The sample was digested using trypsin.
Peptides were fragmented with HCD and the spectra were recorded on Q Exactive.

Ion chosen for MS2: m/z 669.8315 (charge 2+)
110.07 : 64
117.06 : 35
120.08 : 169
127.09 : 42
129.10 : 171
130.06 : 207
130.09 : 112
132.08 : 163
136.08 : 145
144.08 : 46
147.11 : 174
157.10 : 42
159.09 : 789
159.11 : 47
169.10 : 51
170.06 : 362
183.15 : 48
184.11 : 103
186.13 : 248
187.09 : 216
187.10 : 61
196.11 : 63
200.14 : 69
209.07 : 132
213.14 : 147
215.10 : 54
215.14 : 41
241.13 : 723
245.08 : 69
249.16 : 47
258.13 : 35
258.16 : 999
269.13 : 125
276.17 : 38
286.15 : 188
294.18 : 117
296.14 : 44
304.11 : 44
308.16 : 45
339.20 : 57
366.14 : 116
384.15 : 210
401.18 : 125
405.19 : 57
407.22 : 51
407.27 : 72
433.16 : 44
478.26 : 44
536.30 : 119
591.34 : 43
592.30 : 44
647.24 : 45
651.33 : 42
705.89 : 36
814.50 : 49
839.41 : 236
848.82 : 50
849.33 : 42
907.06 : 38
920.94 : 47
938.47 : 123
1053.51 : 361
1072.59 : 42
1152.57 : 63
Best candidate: WVDVSTDELFK (prob. 99%)
Modifications: none
Chemical formula: C62H91N13O20
Calculated mass: 1337.6503 Da
Precursor mass error: -1.4 ppm
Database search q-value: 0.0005
Labelled peaks:
immonium F 120.08
y1-H2O 129.10
y1-NH3 130.09
y1 147.11
immonium W 159.09
int. VD 215.10
int. DE 245.08
a2 258.16
y2-H2O 276.17
b2 286.15
y2 294.18
int. STD 304.11
b3 401.18
y3 407.27
int. STDE 433.16
y4 536.30
y5 651.33
y7 839.41
y8 938.47
y9 1053.51
y10 1152.57